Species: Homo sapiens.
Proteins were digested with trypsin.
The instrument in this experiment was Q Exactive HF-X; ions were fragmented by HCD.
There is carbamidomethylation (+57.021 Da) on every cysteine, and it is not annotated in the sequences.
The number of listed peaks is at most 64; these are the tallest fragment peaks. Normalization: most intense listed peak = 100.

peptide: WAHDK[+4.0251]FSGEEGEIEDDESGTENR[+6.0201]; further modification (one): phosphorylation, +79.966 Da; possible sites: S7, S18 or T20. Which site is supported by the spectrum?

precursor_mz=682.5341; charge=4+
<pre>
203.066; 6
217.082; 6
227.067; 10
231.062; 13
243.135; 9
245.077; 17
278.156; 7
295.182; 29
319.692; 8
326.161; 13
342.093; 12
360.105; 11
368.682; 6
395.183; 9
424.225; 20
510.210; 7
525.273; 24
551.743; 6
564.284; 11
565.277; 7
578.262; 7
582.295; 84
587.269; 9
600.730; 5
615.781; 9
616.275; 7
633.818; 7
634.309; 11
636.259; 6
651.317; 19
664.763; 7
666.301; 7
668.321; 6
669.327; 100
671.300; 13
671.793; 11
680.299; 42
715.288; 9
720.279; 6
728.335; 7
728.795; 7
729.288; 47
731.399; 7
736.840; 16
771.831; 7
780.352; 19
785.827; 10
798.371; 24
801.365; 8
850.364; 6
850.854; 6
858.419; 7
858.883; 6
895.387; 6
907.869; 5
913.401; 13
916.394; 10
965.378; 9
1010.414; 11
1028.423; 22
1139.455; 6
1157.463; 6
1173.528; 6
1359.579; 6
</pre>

ion(s): y6 at 669.327, b12++ at 729.288 and y7 at 798.371 | fits: S7 | does not fit: S18. The site that agrees with y5 at 582.295, y6 at 669.327 and b12++ at 729.288 is S7 and not T20. With the modification at S7, the peptide reads WAHDK[+4.0251]FS[+79.9663]GEEGEIEDDESGTENR[+6.0201].

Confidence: 0.99
Ion assignments:
y2: 295.18
y3: 424.23
y4: 525.27
y5: 582.30
y6: 669.33
y7: 798.37
y8: 913.40
y9: 1028.42
y10: 1157.46
b3: 395.18
b4: 510.21
b10++: 636.26
b11++: 664.76
b12++: 729.29
b13++: 785.83
b15++: 907.87
b16++: 965.38
y2-NH3: 278.16
y5-H2O: 564.28
y6-H2O: 651.32
y6-H2O++: 326.16
y7-H2O: 780.35
y8-H2O: 895.39
y9-H2O: 1010.41
y10-H2O: 1139.46
b7-H3PO4: 858.42
b10-H3PO4: 1173.53
b10-H3PO4++: 587.27
b11-H3PO4++: 615.78
b12-H3PO4: 1359.58
b12-H3PO4++: 680.30
b12-H2O++: 720.28
b13-H3PO4++: 736.84
b14-H3PO4++: 801.37
b15-H3PO4++: 858.88
b16-H3PO4++: 916.39
internal-DD-CO: 203.07
internal-ES: 217.08
internal-ED-H2O: 227.07
internal-DD: 231.06
internal-EI: 243.14
internal-ED: 245.08
internal-EDD-H2O: 342.09
internal-EDD: 360.11